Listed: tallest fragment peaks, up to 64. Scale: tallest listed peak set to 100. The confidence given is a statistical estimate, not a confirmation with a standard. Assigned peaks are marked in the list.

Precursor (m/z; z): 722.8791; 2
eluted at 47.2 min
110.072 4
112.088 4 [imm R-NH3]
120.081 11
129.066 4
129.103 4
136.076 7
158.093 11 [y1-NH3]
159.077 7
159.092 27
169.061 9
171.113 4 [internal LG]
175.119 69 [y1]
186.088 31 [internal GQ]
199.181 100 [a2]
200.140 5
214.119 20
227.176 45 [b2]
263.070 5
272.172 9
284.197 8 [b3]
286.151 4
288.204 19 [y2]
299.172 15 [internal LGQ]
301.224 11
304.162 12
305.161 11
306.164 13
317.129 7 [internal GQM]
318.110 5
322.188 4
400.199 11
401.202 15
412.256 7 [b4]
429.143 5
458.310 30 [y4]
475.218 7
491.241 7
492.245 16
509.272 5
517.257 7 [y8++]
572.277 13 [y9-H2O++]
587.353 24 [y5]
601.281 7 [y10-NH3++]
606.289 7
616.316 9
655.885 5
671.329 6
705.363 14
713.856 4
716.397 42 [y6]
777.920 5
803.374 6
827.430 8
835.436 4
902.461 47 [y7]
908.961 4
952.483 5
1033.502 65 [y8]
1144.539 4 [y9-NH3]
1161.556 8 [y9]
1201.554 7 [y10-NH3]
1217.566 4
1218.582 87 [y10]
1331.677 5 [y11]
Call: LLGQME(+57.02)EEGILR
How sure: probable
Modified residues: carbamidomethylation on E6; Calculated mass: 1443.7392 Da; Matched intensity: 68%; Backbone bonds with an ion: 10 of 11

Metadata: The sample derives from Homo sapiens. Proteins were proteolysed with trypsin. The measurements used Q Exactive as the mass spectrometer and HCD for fragmentation.